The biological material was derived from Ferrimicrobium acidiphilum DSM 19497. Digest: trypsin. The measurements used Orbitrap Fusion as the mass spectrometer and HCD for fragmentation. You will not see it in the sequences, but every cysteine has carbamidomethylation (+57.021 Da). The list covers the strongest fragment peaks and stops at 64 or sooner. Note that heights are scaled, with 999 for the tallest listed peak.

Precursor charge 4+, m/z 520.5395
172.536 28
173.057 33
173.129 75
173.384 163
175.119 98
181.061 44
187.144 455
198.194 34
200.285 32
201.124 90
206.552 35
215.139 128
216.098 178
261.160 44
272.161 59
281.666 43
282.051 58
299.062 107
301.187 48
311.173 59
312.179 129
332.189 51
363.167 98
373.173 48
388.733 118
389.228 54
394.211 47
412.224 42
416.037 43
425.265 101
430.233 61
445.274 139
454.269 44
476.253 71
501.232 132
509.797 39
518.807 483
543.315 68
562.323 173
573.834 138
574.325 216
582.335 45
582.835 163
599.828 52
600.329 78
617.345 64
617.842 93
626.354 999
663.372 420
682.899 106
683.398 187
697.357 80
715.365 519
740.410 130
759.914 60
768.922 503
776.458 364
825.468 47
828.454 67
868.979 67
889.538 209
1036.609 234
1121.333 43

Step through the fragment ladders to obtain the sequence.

Neutral mass 2078.129 Da (precursor m/z 520.5395, 4+).

Reading from the C-terminal end, the y series starts at water plus a proton (19.018):
y1 175.119: +156.101 = R
y2 312.179: +137.060 = H
y3 425.265: +113.086 = L/I
y4 562.323: +137.058 = H
y5 663.372: +101.049 = T
y6 776.458: +113.086 = L/I
y7 889.538: +113.080 = L/I
y8 1036.609: +147.071 = F
Last y -> MH+ (whole peptide): 1042.53 = a gap, left open

Starting from a proton (1.007), the b series reads from the N-terminus:
b2 215.139: +214.132 = a gap that could be L/I + T
b3 272.161: +57.022 = G
b5 430.233: +158.072 = a gap that could be A + S, or G + T
b6 543.315: +113.082 = L/I
b7 600.329: +57.014 = G
b8 715.365: +115.036 = D
b9 828.454: +113.089 = L/I

Across the two ladders, b 828.454 to the complement of y 1036.609: 215.08 = a gap that could be N + T, or Q + S

From these steps alone: <214.132>G<158.072>LGDL<215.08>FLLTHLHR. L stands for leucine or isoleucine, which have the same mass.

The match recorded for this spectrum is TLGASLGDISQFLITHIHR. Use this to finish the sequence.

214.132 Da is TL, whose residues add up to 214.132.
158.072 Da is AS, whose residues add up to 158.069.
215.08 Da is SQ, whose residues add up to 215.091.
Whole peptide: calculated 2078.127 Da, measured 2078.129.

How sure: 99%
Interpreted peaks: int. GD (173.057), int. SL-CO (173.129), y1 (175.119), a2 (187.144), int. SL (201.124), b2 (215.139), int. SQ (216.098), int. FL (261.160), b3 (272.161), y4++ (281.666), y2 (312.179), y5++ (332.189), int. SQF (363.167), int. SLGD (373.173), y6++ (388.733), b5-H2O (412.224), y3 (425.265), b5 (430.233), y7++ (445.274), int. ISQF (476.253), y8-H2O++ (509.797), y8++ (518.807), b6 (543.315), y4 (562.323), y9-H2O++ (573.834), y9-NH3++ (574.325), b7-H2O (582.335), y9++ (582.835), b7 (600.329), y10-H2O++ (617.345), y10-NH3++ (617.842), y10++ (626.354), y5 (663.372), y11++ (682.899), b8-H2O (697.357), b8 (715.365), y12++ (740.410), y13-H2O++ (759.914), y13++ (768.922), y6 (776.458), y14++ (825.468), b9 (828.454), y15++ (868.979), y7 (889.538), y8 (1036.609)